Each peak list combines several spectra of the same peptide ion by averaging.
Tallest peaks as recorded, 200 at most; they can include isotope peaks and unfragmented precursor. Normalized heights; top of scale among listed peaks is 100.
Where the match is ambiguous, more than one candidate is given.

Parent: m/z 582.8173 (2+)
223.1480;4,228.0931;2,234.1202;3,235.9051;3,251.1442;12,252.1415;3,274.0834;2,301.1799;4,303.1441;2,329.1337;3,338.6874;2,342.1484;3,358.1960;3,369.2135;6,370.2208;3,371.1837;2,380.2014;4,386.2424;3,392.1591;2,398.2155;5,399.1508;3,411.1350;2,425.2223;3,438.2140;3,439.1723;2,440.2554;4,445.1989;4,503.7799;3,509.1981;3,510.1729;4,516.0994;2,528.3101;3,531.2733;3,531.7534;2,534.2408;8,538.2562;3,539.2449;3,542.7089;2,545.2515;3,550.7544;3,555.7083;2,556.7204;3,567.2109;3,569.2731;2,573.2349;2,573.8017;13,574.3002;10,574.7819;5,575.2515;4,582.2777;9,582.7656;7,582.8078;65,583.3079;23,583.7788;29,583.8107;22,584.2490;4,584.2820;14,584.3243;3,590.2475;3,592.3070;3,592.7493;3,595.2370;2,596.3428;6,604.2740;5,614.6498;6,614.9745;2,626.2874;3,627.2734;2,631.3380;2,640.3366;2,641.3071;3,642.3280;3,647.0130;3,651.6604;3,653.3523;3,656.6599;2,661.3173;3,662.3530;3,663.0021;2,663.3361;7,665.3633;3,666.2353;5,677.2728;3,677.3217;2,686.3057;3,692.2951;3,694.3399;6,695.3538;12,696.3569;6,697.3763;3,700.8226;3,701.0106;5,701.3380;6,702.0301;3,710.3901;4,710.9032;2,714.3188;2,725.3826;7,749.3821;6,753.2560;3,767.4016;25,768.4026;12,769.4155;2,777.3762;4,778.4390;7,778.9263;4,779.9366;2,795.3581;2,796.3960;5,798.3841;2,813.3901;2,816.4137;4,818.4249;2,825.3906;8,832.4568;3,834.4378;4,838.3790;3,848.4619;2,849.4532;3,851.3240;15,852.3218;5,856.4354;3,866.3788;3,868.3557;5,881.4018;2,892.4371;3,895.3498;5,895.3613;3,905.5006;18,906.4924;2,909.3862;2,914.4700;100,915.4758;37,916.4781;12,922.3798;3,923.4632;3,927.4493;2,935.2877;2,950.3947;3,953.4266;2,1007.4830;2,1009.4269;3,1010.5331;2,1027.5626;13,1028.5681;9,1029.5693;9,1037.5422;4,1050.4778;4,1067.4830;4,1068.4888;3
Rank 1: HLFGNGVAPPR (0.99)
Molecular formula: C53H81N17O13
Calculated monoisotopic mass: 1163.6200 Da
Bond coverage: 8 of 10
Residues the ladder does not order: P9-R11
Explained peaks:
- a2, 223.1480
- b2, 251.1442
- y3, 369.2135
- y3 13C, 370.2208
- b3-H2O, 380.2014
- b3, 398.2155
- b9-H2O^2, 438.2140
- y4, 440.2554
- b5, 569.2731
- parent-H2O^2, 573.8017
- parent-H2O^2 13C, 574.3002
- parent^2, 582.8078
- parent^2 13C, 583.3079
- parent^2 13C2, 583.8107
- y6, 596.3428
- b6, 626.2874
- a7, 697.3763
- y7, 710.3901
- b7, 725.3826
- y8, 767.4016
- a8, 768.4026
- a8 13C, 769.4155
- b8, 796.3960
- y9, 914.4700
- y9 13C, 915.4758
- y9 13C2, 916.4781
- y10-NH3, 1010.5331
- y10, 1027.5626
- y10 13C, 1028.5681
- y10 13C2, 1029.5693

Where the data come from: The sample was prepared from Zea mays. The technique used to fragment the peptides was CID.